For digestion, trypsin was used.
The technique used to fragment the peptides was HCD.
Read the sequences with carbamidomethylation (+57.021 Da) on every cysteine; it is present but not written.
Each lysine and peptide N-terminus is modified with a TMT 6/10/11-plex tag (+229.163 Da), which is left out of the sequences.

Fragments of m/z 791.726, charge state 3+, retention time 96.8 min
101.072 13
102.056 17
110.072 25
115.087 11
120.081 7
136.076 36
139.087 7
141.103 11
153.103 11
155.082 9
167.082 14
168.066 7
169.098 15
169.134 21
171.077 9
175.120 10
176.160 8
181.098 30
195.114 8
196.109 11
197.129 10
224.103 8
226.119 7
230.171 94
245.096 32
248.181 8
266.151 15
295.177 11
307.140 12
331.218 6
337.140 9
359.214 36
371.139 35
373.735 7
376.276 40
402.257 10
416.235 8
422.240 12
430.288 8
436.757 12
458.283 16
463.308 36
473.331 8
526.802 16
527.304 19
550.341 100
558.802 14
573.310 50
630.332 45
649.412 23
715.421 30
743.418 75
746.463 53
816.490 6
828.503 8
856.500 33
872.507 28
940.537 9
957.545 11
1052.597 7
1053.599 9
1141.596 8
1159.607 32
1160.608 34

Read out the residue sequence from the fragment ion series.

Neutral mass 2372.156 Da (precursor m/z 791.726, 3+).

We read the y series from the C-terminus, starting from water plus a proton (19.018):
y1 376.276: +357.258 = K(+229.16)
y2 463.308: +87.032 = S
y3 550.341: +87.033 = S
y4 649.412: +99.071 = V
y5 746.463: +97.051 = P
From the last y ion to the whole peptide (MH+): 1626.70 = a gap (residues unknown)

Reading the b ions from the N-terminus, with a proton (1.007) as the start:
b1 359.214: +358.207 = E with the terminal +229.16
b2 458.283: +99.069 = V
b3 573.310: +115.027 = D
b4 630.332: +57.022 = G
b5 743.418: +113.086 = L/I
b6 856.500: +113.082 = L/I
b7 957.545: +101.045 = T
b9 1159.607: +202.062 = a mass that would fit A + M, or D + S

Joining the ladders at b 1159.607 and y 746.463: 468.10 = a gap (residues unknown)

These steps get as far as EVDGLLT<202.062><468.10>PVSSK, leaving the gaps open. L is written for L/I.

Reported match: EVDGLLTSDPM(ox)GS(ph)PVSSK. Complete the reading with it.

SD weighs 202.059, for the gap of 202.062.
PM(ox)GS(ph) weighs 468.108, for the gap of 468.10.
The peptide's calculated mass is 2372.159 Da.

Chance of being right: 0.99
Identified fragments: 376.276 (y1); 463.308 (y2); 550.341 (y3); 649.412 (y4); 746.463 (y5); 373.735 (y5(2+)); 359.214 (b1); 458.283 (b2); 573.310 (b3); 630.332 (b4); 743.418 (b5); 856.500 (b6); 957.545 (b7); 1159.607 (b9); 872.507 (y7-98); 436.757 (y7-98(2+)); 558.802 (y9-98(2+)); 1141.596 (b9-18); 331.218 (a1); 430.288 (a2); 715.421 (a5); 828.503 (a6); 169.134 (int PV-28); 197.129 (int PV); 245.096 (int PM(ox)); 102.056 (immonium E); 230.171 (cleaved tag); 1160.608 (b9 13C)